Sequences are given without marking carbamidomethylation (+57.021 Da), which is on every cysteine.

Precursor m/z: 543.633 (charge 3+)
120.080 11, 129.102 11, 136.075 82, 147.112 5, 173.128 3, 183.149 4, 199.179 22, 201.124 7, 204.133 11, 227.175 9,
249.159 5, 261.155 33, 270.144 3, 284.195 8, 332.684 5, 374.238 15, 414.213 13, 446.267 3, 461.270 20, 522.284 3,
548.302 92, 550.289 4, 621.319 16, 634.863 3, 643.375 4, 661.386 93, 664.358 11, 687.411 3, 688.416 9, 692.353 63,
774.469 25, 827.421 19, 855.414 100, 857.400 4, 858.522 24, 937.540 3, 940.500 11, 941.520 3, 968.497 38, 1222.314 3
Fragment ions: {"129.102": "y1-18", "136.075": "Y immonium", "147.112": "y1", "173.128": "LS-28 internal", "199.179": "LL-28 internal", "201.124": "LS internal", "204.133": "y2", "227.175": "LL internal", "261.155": "y3", "374.238": "y4", "461.270": "y5", "548.302": "y6", "621.319": "b5", "643.375": "y7-18", "661.386": "y7", "664.358": "a6", "692.353": "b6", "774.469": "y8", "827.421": "a7", "855.414": "b7", "937.540": "y9", "940.500": "a8", "968.497": "b8"}
Ranking: {"MRYVAAYLLSSLGGK": 0.99}
Mods: none
Formula: C74H121N19O20S
Calculated mass: 1627.8756 Da
Backbone bonds with an ion: 10 of 14
Observed mass: 1627.877 Da

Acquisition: The proteins were cleaved with trypsin. Acquired on Q Exactive Plus.